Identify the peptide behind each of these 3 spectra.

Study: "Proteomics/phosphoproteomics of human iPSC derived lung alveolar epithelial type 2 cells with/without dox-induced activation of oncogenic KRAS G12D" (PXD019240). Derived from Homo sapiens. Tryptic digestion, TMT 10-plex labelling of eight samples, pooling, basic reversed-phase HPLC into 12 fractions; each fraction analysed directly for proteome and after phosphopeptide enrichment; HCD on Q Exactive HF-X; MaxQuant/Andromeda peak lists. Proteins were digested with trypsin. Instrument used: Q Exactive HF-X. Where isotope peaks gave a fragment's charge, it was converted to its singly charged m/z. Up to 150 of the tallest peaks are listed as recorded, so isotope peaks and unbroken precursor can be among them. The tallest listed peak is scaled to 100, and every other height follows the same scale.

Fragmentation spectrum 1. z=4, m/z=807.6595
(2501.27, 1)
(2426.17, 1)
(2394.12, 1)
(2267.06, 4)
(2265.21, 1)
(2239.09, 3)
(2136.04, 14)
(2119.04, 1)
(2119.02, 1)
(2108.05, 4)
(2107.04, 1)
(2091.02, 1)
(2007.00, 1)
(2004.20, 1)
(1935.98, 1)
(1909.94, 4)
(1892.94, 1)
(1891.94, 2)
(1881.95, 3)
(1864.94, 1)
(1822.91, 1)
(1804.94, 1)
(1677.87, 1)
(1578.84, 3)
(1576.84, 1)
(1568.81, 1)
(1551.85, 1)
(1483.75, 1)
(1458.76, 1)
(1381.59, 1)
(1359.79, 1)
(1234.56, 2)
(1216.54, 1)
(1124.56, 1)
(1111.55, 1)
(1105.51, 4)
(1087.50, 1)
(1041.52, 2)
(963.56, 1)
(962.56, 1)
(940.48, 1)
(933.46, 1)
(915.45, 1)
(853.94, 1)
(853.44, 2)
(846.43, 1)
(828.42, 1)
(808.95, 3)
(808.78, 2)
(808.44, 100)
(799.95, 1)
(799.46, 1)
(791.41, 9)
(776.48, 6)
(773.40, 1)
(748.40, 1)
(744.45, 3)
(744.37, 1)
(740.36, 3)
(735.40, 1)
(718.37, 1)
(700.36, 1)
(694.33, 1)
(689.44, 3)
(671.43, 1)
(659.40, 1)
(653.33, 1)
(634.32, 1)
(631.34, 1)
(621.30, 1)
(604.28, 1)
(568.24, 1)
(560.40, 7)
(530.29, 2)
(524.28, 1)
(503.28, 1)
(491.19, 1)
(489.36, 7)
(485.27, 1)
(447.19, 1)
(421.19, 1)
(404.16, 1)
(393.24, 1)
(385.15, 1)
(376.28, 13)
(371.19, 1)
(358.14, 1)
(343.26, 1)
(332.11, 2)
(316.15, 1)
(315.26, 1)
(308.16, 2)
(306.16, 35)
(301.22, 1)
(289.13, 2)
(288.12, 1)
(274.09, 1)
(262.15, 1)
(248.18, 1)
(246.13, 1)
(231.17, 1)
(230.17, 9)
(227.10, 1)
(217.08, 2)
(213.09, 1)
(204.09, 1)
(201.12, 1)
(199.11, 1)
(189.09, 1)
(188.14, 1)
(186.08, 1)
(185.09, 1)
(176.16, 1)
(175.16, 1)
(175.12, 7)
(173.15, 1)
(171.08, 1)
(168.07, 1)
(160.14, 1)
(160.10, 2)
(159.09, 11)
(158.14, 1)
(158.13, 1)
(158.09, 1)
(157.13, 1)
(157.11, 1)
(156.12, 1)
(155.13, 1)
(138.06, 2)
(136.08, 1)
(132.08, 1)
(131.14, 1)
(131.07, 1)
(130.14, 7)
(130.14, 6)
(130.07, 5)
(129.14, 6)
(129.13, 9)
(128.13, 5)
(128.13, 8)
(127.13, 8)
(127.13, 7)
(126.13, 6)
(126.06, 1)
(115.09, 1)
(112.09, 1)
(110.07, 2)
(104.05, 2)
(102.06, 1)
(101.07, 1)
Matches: {"TDDVHAK(+229.16)DNTRPGANSPEMWSEAIK(+229.16)": "90%"}
Theoretical neutral mass: 3226.6083 Da; Precursor error: +0.2 ppm; Bond coverage: 10 of 24
Assignments: 376.28 y1, 159.09 imm(W), 129.13 tag reporter, 230.17 cleaved tag, 128.13 tag reporter, 127.13 tag reporter, 560.40 y3, 489.36 y2, 127.13 tag reporter, 130.14 tag reporter, 126.13 tag reporter, 130.14 tag reporter, 129.14 tag reporter, 776.48 y5, 128.13 tag reporter, 689.44 y4, 110.07 imm(H), 104.05 imm(M), 217.08 b2, 160.10 imm(W) 13C, 332.11 b3, 1111.55 b8, 568.24 b5, 102.06 imm(E), 189.09 a2, 231.17 cleaved tag 13C, 112.09 imm(R-NH3), 288.12 int SEA, 671.43 y4-H2O, 962.56 y6, 371.19 b8+++, 358.14 int PEM, 131.14 tag reporter

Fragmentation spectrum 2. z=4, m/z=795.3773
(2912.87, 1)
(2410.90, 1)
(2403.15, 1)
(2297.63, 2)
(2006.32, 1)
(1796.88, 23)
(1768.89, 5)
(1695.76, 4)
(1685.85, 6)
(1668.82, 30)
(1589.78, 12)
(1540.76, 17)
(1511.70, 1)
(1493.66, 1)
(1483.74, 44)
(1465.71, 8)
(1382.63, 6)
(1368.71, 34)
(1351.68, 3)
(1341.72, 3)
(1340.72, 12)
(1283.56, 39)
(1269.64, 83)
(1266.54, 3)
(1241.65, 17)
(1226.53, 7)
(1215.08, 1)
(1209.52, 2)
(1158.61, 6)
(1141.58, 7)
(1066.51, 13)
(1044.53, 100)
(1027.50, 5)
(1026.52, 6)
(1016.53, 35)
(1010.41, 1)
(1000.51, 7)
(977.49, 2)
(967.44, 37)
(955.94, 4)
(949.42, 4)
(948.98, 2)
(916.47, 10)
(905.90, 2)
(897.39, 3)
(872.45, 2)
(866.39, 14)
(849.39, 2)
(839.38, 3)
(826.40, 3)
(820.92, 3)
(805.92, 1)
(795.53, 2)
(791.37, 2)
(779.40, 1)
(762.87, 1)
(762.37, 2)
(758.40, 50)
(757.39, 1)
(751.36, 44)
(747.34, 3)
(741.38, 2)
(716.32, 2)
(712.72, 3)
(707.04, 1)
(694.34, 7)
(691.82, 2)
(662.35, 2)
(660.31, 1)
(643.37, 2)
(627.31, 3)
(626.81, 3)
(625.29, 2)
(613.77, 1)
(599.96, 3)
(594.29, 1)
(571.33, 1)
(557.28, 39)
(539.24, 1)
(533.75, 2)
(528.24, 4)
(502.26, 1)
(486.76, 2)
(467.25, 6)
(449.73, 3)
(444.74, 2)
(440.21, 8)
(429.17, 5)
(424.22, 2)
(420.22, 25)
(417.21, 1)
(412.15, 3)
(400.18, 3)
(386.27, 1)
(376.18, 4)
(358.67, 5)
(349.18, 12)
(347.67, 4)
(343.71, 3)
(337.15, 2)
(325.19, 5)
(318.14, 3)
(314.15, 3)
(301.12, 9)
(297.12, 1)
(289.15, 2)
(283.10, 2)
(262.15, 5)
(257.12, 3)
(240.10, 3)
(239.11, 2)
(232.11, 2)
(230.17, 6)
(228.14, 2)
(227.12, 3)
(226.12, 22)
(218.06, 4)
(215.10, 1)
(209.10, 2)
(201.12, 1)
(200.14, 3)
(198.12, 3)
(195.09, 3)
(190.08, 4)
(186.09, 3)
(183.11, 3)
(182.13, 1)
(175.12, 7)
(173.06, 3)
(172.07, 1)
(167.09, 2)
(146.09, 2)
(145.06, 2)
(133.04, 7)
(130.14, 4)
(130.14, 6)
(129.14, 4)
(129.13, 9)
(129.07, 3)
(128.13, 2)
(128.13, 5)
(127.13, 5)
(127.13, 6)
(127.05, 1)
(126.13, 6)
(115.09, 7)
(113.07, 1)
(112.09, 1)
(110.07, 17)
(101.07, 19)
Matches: {"(+229.16)-RQEDGTQPQVN(+0.98)GQQVGC(+57.02)VTDGHHASSR": "99%"}
Theoretical neutral mass: 3177.4809 Da; Precursor error: -0.2 ppm; Bond coverage: 24 of 26
Assignments: 1044.53 b7, 1269.64 b9, 758.40 b4, 751.36 y7, 1483.74 b11, 1283.56 y12, 557.28 y5, 967.44 y9, 1016.53 a7, 1368.71 b10, 1668.82 b13, 420.22 y4, 1796.88 b14, 226.12 int QP, 101.07 imm(Q), 1540.76 b12, 1241.65 a9, 110.07 imm(H), 866.39 y8, 1066.51 y10, 349.18 y3, 1340.72 a10, 916.47 b6, 301.12 int N(+0.98)GQ, 129.13 tag reporter, 440.21 int PQVN(+0.98), 1141.58 b8, 175.12 y1, 133.04 imm(C(cam)), 1226.53 y11, 694.34 y6, 127.13 tag reporter, 130.14 tag reporter, 230.17 cleaved tag, 1026.52 b7-H2O, 1382.63 y13, 126.13 tag reporter, 429.17 int N(+0.98)GQQ, 1768.89 a14, 127.13 tag reporter, 325.19 int PQV, 1027.50 b7-NH3, 262.15 y2, 128.13 tag reporter, 130.14 tag reporter, 376.18 y7++, 218.06 int GC(+57.02), 949.42 y9-H2O, 347.67 y6++, 1695.76 y16, 129.14 tag reporter, 186.09 int GQ, 747.34 y14-NH3++, 1341.72 a10 13C, 195.09 int GH, 400.18 int QVN(+0.98)G, 200.14 int QV-CO, 183.11 int VT-H2O, 1266.54 y12-NH3, 826.40 b13-NH3++, 839.38 y16-H2O++, 198.12 int QP-CO, 314.15 int GQQ, 449.73 b6-H2O++, 626.81 b9-NH3++, 1351.68 b10-NH3, 227.12 int QP 13C, 897.39 y17-NH3++, 257.12 int QQ, 627.31 b9-NH3++ 13C, 173.06 int DG, 128.13 tag reporter, 762.37 b12-NH3++, 209.10 int HA, 643.37 b3, 741.38 b4-NH3, 905.90 y17++, 533.75 y10++, 625.29 int PQVN(+0.98)GQ, 691.82 y13++, 228.14 int QV, 167.09 int GH-CO, 1209.52 y11-NH3, 145.06 int DG-CO, 1493.66 y14-NH3, 201.12 int VT, 386.27 b1, 112.09 imm(R-NH3), 613.77 y11++, 215.10 int VN(+0.98)

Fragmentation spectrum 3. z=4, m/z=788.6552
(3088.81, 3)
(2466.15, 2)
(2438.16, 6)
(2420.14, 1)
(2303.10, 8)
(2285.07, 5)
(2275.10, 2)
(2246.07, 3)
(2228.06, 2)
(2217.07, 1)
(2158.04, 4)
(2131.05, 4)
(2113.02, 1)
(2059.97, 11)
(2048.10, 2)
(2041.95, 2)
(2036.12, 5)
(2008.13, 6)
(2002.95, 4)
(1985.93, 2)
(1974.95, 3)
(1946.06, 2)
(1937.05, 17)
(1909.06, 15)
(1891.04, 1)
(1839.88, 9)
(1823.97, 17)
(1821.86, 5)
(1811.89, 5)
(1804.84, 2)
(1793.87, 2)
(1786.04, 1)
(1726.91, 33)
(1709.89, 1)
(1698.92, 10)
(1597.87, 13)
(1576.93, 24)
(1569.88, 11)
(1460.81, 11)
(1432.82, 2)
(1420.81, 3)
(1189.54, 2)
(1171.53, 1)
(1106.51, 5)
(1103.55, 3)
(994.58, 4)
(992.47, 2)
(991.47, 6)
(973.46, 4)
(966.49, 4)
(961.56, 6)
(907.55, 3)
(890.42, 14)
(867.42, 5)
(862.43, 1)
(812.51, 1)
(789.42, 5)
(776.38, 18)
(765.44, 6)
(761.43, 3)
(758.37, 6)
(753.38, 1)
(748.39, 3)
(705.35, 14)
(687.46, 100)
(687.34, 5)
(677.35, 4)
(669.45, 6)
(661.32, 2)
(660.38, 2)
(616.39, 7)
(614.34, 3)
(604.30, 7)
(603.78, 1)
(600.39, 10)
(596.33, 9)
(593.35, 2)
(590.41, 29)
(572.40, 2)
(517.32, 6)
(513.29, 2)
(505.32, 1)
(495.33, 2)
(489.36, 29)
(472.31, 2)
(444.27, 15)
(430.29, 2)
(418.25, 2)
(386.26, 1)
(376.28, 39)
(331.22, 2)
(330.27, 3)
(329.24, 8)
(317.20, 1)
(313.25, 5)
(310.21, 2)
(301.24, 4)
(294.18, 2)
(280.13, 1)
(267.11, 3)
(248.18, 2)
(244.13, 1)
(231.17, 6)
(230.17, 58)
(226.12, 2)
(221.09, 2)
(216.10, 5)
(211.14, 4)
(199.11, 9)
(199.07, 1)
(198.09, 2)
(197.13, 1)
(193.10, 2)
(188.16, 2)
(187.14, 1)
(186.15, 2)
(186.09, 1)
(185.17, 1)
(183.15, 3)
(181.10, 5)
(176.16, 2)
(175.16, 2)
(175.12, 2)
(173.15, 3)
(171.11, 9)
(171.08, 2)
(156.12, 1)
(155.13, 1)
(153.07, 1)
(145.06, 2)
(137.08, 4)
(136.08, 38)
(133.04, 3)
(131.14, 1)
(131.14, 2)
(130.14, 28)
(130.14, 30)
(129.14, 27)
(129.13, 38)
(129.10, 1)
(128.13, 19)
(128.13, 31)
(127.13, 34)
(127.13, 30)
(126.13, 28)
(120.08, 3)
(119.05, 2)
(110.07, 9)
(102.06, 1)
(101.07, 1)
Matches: {"(+229.16)-VDC(+57.02)TANTN(+0.98)TC(+57.02)NK(+229.16)YGVSGYPTLK(+229.16)": "90%", "(+229.16)-VDC(+57.02)TANTNTC(+57.02)N(+0.98)K(+229.16)YGVSGYPTLK(+229.16)": "10%"}
Localization is not certain.
Theoretical neutral mass: 3150.5934 Da; Precursor error: -0.5 ppm; Bond coverage: 14 of 21
Assignments for the first candidate: 687.46 y4, 230.17 cleaved tag, 376.28 y1, 129.13 tag reporter, 136.08 imm(Y), 127.13 tag reporter, 128.13 tag reporter, 130.14 tag reporter, 127.13 tag reporter, 489.36 y2, 590.41 y3, 130.14 tag reporter, 126.13 tag reporter, 129.14 tag reporter, 128.13 tag reporter, 776.38 b5, 444.27 b2, 705.35 b4, 890.42 b6, 171.11 int PT-CO, 199.11 int PT, 329.24 b1, 604.30 b3, 669.45 y4-H2O, 231.17 cleaved tag 13C, 991.47 b7, 758.37 b5-H2O, 216.10 int NT, 1106.51 b8, 1821.86 b12-NH3, 181.10 int PT-H2O, 687.34 b4-H2O, 2285.07 b17-NH3, 301.24 a1, 2158.04 b15, 137.08 imm(Y) 13C, 973.46 b7-H2O, 677.35 a4, 994.58 y7, 748.39 a5, 133.04 imm(C(cam)), 907.55 y6, 193.10 int YG-CO, 2041.95 b14-NH3, 2228.06 b16-NH3, 572.40 y3-H2O, 131.14 tag reporter, 1189.54 b9-H2O, 198.09 int NT-H2O, 226.12 int GVS-H2O, 992.47 b7 13C, 472.31 int NK(+229.16), 145.06 int SG, 221.09 int YG, 186.09 int AN, 131.14 tag reporter, 862.43 a6, 244.13 int GVS